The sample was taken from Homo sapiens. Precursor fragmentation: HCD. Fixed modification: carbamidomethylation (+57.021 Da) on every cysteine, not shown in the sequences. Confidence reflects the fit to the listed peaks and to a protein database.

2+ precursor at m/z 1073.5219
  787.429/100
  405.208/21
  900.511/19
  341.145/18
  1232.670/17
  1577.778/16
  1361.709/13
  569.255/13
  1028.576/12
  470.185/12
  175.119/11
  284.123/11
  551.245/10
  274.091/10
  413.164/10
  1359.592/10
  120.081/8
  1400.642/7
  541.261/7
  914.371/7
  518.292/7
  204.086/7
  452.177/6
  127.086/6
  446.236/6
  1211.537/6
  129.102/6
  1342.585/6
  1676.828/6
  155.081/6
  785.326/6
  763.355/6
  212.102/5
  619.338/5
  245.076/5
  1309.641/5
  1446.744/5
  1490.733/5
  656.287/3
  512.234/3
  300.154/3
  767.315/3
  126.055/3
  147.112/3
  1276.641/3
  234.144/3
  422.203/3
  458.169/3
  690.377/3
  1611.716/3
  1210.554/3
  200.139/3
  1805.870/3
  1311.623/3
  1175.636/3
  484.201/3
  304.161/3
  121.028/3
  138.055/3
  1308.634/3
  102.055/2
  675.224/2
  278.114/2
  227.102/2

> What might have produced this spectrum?
GPGEEVSEEGFQIPATITER (99%)

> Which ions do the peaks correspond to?
102.055 immonium E, 120.081 immonium F, 127.086 a2, 155.081 b2, 175.119 y1, 212.102 b3, 284.123 internal PGE, 304.161 y2, 341.145 b4, 405.208 y3, 413.164 internal PGEE, 446.236 internal GFQI, 452.177 b5-H2O, 470.185 b5, 512.234 internal PGEEV, 518.292 y4, 541.261 a6, 551.245 b6-H2O, 569.255 b6, 619.338 y5, 656.287 b7, 690.377 y6, 767.315 b8-H2O, 785.326 b8, 787.429 y7, 900.511 y8, 914.371 b9, 1028.576 y9, 1175.636 y10, 1232.670 y11, 1342.585 b13-NH3, 1359.592 b13, 1361.709 y12, 1490.733 y13, 1577.778 y14, 1611.716 b16-NH3, 1676.828 y15, 1805.870 y16

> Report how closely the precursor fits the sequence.
Taking 1073.5186 as the calculated m/z, the error equals +3.1 ppm.

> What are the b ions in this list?
b2, b3, b4, b5, b6, b7, b8, b9 and b13.